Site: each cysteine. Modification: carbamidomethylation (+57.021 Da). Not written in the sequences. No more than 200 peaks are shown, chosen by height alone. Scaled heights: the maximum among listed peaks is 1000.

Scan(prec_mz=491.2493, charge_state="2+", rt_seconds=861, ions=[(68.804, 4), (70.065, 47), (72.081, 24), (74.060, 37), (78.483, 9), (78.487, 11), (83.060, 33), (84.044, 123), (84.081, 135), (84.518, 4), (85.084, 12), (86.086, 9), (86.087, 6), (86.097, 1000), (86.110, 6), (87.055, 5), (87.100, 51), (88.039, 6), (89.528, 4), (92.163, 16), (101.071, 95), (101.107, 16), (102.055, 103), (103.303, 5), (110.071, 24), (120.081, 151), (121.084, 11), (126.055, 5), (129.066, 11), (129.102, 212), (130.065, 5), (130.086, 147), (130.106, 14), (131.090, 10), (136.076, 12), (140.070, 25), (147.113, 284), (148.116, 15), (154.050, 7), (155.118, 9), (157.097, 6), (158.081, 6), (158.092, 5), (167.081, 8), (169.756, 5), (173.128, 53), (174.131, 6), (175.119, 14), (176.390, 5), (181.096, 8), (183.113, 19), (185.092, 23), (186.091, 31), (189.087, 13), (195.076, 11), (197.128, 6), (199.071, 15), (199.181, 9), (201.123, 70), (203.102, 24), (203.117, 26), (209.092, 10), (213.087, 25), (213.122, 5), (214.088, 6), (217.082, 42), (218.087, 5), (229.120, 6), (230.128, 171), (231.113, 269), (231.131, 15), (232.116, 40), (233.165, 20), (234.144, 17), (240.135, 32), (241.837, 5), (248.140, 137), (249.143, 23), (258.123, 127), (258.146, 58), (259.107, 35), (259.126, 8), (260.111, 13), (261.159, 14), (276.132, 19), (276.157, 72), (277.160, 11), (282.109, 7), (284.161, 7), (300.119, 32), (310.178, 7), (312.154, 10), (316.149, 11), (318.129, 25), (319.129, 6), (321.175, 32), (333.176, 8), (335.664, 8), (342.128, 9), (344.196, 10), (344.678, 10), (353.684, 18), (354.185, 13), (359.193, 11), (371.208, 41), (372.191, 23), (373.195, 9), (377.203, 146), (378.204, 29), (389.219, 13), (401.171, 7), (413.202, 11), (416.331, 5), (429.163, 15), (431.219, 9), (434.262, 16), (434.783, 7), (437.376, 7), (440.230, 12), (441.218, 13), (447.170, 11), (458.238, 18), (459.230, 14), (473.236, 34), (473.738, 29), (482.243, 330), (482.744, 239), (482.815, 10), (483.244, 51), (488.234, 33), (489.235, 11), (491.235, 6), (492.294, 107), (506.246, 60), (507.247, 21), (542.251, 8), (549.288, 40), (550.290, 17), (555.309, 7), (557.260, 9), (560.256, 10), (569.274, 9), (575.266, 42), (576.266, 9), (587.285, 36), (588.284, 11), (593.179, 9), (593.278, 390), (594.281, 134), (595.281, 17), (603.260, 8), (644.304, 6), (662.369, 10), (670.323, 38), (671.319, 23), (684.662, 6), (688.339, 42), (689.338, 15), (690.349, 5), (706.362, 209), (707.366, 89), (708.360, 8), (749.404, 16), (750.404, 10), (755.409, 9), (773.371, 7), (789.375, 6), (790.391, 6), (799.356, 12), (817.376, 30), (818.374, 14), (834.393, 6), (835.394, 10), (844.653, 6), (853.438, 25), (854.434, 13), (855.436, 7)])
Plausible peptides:
  QFLSETEK 99%
Chemical formula: C43H68N10O16; Calculated mass: 980.4815 Da; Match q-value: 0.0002; Species: Mus musculus; Measured neutral mass: 980.484 Da; Residues the ladder does not order: none
Peak identities: 74.060: T immonium, 84.044: E-H2O immonium, 84.081: K-NH3 immonium, 85.084: K-NH3 immonium isotope, 86.097: L/I immonium, 87.100: L/I immonium isotope, 101.071: a1, 101.107: K immonium, 102.055: E immonium, 120.081: F immonium, 121.084: F immonium isotope, 129.102: y1-H2O, 130.086: y1-NH3, 130.106: y1-H2O isotope, 131.090: y1-NH3 isotope, 147.113: y1, 148.116: y1 isotope, 173.128: LS-CO internal, 174.131: LS-CO internal isotope, 183.113: LS-H2O internal, 189.087: SE-CO internal, 199.071: SE-H2O internal, 201.123: LS internal, 217.082: SE internal, 218.087: SE internal isotope, 233.165: FL-CO internal, 248.140: a2, 249.143: a2 isotope, 258.123: b2-H2O, 258.146: y2-H2O, 259.107: b2-NH3, 259.126: b2-H2O isotope, 260.111: b2-NH3 isotope, 261.159: FL internal, 276.132: b2, 276.157: y2, 277.160: y2 isotope, 300.119: SET-H2O internal, 318.129: SET internal, 344.678: y6-H2O++, 353.684: y6++, 354.185: y6++ isotope, 359.193: y3-H2O, 371.208: b3-H2O, 372.191: b3-NH3, 373.195: b3-NH3 isotope, 377.203: y3, 378.204: y3 isotope, 389.219: b3, 447.170: SETE internal, 458.238: b4-H2O, 482.243: p-H2O++, 482.744: p-H2O++ isotope, 483.244: p-H2O++ 2nd isotope, 488.234: y4-H2O, 489.235: y4-H2O isotope, 506.246: y4, 507.247: y4 isotope, 575.266: y5-H2O, 576.266: y5-H2O isotope, 587.285: b5-H2O, 588.284: b5-H2O isotope, 593.278: y5, 594.281: y5 isotope, 595.281: y5 2nd isotope, 706.362: y6, 707.366: y6 isotope, 817.376: b7-H2O, 818.374: b7-H2O isotope, 853.438: y7, 854.434: y7 isotope, 855.436: y7 2nd isotope

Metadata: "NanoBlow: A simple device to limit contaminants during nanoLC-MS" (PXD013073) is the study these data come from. The biological source of the sample is Mus musculus. Sample conditions: material: brain tryptic digest; dose: 500 ng peptide injected. Enzymatic digestion was performed using trypsin. Recorded with HCD fragmentation (instrument: Q Exactive).